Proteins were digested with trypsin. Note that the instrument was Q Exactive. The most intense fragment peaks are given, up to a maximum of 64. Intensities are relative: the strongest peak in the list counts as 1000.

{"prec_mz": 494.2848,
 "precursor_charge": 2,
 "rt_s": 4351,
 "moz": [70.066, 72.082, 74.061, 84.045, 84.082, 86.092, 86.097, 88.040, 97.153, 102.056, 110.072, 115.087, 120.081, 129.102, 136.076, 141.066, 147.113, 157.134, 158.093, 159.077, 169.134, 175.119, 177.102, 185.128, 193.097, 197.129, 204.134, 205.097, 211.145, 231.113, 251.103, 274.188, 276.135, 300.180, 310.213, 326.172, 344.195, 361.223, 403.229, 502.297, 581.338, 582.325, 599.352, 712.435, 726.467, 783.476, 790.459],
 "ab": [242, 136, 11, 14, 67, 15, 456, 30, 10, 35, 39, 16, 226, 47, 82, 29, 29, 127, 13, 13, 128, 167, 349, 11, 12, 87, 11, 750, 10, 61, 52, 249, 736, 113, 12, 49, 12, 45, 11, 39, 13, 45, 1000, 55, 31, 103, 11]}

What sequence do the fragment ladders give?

Charge 2+ and m/z 494.2848 put the neutral mass of the precursor at 986.555 Da.

The y ladder begins at 19.018 (water plus a proton) and is read from the C-terminus:
y1 175.119: +156.101 = R
y2 274.188: +99.069 = V
y3 403.229: +129.041 = E
y4 502.297: +99.068 = V
y5 599.352: +97.055 = P
y6 712.435: +113.083 = L/I
y7 783.476: +71.041 = A
Interval from the last y ion to the full peptide (MH+): 204.09 = possibly F + G (order not shown)

b series, read from the N-terminus, beginning at a proton (1.007):
b2 205.097: +204.090 = possibly F + G (order not shown)
b3 276.135: +71.038 = A

Together the steps give <204.090>ALPVEVR, with each open stretch written as its mass. Read L as L or I.

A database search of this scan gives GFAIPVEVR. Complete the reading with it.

204.090: GF, 204.090 by calculation
Whole peptide: calculated 986.555 Da, measured 986.555.

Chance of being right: 99%
Assignments:
- 70.066: P immonium
- 72.082: V immonium
- 84.045: E-18 immonium
- 86.097: L/I immonium
- 102.056: E immonium
- 120.081: F immonium
- 157.134: internal AI-28
- 158.093: y1-17
- 169.134: internal PV-28
- 175.119: y1
- 177.102: a2
- 185.128: internal AI
- 197.129: internal PV
- 205.097: b2
- 211.145: internal IP
- 274.188: y2
- 276.135: b3
- 300.180: y5(2+)
- 310.213: internal IPV
- 326.172: internal PVE
- 403.229: y3
- 502.297: y4
- 581.338: y5-18
- 582.325: y5-17
- 599.352: y5
- 712.435: y6
- 783.476: y7